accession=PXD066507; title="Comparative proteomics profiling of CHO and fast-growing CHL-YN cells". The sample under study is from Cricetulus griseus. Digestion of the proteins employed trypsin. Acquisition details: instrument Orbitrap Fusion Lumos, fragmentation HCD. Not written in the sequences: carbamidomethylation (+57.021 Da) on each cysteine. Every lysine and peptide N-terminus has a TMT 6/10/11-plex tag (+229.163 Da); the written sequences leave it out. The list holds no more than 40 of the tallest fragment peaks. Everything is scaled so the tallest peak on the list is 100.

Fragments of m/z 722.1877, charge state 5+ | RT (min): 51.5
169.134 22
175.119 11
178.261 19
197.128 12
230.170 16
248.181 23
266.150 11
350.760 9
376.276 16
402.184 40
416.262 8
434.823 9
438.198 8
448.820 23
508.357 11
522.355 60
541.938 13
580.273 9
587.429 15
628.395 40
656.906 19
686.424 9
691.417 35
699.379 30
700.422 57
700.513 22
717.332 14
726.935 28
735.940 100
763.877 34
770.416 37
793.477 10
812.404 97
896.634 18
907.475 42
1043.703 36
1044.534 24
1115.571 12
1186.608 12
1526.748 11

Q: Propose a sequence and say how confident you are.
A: KIPVFPN[+0.9840]GSAPVSTEPPNEAAHHAGPELQR (prob. 0.95)

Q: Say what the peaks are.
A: 175.119: y1, 416.262: y3, 699.379: y6, 770.416: y7, 907.475: y8, 1044.534: y9, 1115.571: y10, 1186.608: y11, 1526.748: y14, 763.877: y14^2+, 812.404: y15^2+, 541.938: y15^3+, 587.429: b1, 700.513: b2, 350.760: b2^2+, 896.634: b4, 448.820: b4^2+, 1043.703: b5, 522.355: b5^2+, 628.395: b7^2+, 656.906: b8^2+, 700.422: b9^2+, 735.940: b10^2+, 691.417: b9-H2O^2+, 726.935: b10-H2O^2+, 169.134: int(PV-CO), 197.128: int(PV), 438.198: int(EPPN), 580.273: int(PPNEAA), 230.170: cleaved tag

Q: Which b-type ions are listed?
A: b1, b2, b4, b5, b7, b8, b9 and b10.

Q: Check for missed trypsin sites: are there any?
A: 1 missed, following K1.

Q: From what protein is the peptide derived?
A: Anion exchange protein (Slc4a7, A0A9J7F1C7), residues 561 to 590.